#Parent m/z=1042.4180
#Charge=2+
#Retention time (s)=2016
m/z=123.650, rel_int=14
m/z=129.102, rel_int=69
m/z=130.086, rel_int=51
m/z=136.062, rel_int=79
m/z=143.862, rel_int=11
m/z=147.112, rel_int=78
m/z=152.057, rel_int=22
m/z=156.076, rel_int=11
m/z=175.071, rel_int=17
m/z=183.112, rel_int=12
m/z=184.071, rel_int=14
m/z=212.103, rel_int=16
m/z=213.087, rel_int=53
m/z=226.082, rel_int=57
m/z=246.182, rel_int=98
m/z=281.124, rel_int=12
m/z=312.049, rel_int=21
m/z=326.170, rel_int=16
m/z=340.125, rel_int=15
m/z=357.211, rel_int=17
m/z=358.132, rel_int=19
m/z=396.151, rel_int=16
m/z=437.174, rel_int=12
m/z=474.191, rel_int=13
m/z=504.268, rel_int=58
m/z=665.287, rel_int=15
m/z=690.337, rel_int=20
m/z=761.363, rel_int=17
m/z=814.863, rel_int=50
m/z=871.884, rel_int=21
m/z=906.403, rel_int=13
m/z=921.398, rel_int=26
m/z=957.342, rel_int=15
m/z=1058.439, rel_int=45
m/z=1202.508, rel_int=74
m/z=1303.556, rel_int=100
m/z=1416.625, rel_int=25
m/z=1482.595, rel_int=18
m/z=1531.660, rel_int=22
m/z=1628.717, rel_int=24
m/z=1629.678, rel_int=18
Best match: SSS[Phospho]NPDLTGSHC[Carbamidomethyl]AADEEVK
Estimated confidence: 0.95
Competing matches: none close
Molecular formula: C79H127N24O38PS
Matched intensity: 69%
Taxon: Mus musculus
Observed mass: 2082.821 Da
Specificity: one end was not made by the enzyme
Peak labels:
- 1303.556: y12
- 246.182: y2
- 147.112: y1
- 1202.508: y11
- 129.102: y1-H2O
- 504.268: y4
- 213.087: int. PD
- 130.086: y1-NH3
- 814.863: y15++
- 921.398: y8
- 1416.625: y13
- 1628.717: y15
- 1531.660: y14
- 871.884: y16++
- 690.337: y6
- 358.132: b4-H3PO4
- 1482.595: b15-H3PO4
- 175.071: b2
- 761.363: y7
- 357.211: y3-H2O
- 326.170: int. PDL
- 212.103: int. NP
- 906.403: y17-H3PO4++

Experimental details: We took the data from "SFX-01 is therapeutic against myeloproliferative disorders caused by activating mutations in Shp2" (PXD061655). The sample was prepared from Mus musculus. CD11b+ bone marrow cells lysed in 8 M urea with phosphatase inhibitors; 110 µg protein trypsin-digested; desalting and TiO2 phosphopeptide enrichment on AssayMAP Bravo; nanoLC (60 min gradient) on Q Exactive Plus, data-dependent top15. Conditions of this sample: material: CD11b+ myeloid bone marrow cells; genotype: Ptpn11 D61G heterozygous; time: 2 h; medium: serum-free medium; extract: TiO2-enriched phosphopeptides. The digest was prepared with trypsin.